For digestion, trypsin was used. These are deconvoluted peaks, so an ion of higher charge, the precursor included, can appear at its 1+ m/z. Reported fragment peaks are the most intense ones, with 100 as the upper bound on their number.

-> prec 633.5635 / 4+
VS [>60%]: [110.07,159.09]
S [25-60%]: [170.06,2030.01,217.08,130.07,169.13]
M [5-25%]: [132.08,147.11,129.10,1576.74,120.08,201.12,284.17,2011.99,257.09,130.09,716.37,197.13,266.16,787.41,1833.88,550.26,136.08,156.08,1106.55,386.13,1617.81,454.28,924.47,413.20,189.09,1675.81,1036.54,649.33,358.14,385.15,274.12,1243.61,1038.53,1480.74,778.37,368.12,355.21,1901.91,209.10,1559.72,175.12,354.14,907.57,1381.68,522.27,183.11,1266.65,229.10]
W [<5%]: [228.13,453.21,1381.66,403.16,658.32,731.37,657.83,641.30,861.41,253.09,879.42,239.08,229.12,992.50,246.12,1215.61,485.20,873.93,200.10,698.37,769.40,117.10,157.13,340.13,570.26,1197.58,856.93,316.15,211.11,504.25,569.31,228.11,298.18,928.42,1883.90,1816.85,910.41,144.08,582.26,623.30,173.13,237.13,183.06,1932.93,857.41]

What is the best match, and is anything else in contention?
WSEVPVTDHVETLNHAFDVAHK (secure)

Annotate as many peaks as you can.
110.07 -> immonium H; 120.08 -> immonium F; 129.10 -> y1-H2O; 130.09 -> y1-NH3; 147.11 -> y1; 159.09 -> immonium W; 169.13 -> int(VP-CO); 173.13 -> int(VT-CO); 183.11 -> int(VT-H2O); 189.09 -> int(SE-CO); 197.13 -> int(VP); 201.12 -> int(VT); 209.10 -> int(HA); 211.11 -> int(EV-H2O); 217.08 -> int(SE); 228.13 -> int(LN); 229.12 -> int(EV); 237.13 -> int(HV); 246.12 -> a2; 253.09 -> int(DH); 266.16 -> y2-H2O; 274.12 -> b2; 284.17 -> y2; 298.18 -> int(PVT); 316.15 -> int(SEV); 354.14 -> int(TDH); 355.21 -> y3; 385.15 -> b3-H2O; 403.16 -> b3; 413.20 -> int(SEVP); 453.21 -> int(VTDH); 454.28 -> y4; 550.26 -> int(PVTDH); 569.31 -> y5; 649.33 -> int(PVTDHV); 698.37 -> y6-H2O; 716.37 -> y6; 769.40 -> y7-H2O; 787.41 -> y7; 924.47 -> y8; 1381.68 -> y12; 1480.74 -> y13; 1617.81 -> y14; 1816.85 -> y16-NH3; 1833.88 -> y16; 2011.99 -> y18-H2O; 2030.01 -> y18

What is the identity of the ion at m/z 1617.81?
m/z 1617.81, ion y14, the last 14 residues (HVETLNHAFDVAHK), charge 1+.

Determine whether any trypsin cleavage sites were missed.
No.

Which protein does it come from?
Spectrin beta chain, non-erythrocytic 1 (LOC118278469, A0A9R0E5Y1, Spodoptera frugiperda), residues 234 to 255; number of other genes with the same peptide: 1.